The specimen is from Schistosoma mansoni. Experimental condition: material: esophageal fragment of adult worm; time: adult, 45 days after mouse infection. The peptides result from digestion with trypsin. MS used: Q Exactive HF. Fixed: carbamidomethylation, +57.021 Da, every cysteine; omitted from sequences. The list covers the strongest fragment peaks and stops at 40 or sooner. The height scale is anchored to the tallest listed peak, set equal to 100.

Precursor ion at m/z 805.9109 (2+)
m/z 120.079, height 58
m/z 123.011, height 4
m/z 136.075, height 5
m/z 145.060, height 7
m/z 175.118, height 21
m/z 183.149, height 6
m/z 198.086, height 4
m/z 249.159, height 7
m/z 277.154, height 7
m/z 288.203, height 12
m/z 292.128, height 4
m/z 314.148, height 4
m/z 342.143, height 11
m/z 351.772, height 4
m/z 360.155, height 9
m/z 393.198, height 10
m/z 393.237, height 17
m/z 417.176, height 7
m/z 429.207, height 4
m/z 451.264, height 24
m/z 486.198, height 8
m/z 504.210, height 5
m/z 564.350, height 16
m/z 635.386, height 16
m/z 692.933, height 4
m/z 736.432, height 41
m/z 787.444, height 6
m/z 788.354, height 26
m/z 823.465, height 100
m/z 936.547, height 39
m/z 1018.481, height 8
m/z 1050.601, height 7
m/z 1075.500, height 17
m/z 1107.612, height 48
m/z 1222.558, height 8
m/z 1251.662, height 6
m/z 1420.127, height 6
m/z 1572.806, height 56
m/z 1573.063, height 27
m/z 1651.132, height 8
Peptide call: [Gln->pyro-Glu]-QTFGSGNLSTALYIR [almost certain, 99%]
Mods: cyclisation to pyroglutamate on the N-terminus | Elemental formula: C72H111N19O23 | Calculated mass: 1609.8100 Da | Mass error: -1.7 ppm | Intensity explained: 71% | Cleavages seen: 12 of 14 | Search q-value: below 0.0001 | Organism: Schistosoma mansoni | Residues the ladder does not order: Q1-F3
Annotated peaks:
823.465  y7
120.079  imm(F)
1107.612  y10
736.432  y6
936.547  y8
788.354  b8
451.264  y3
175.118  y1
564.350  y4
635.386  y5
288.203  y2
342.143  b3-H2O
360.155  b3
486.198  b5-H2O
277.154  int. LY
249.159  int. LY-CO
1050.601  y9
145.060  int. GS
417.176  b4
1251.662  y12
504.210  b5
136.075  imm(Y)
292.128  int. FGS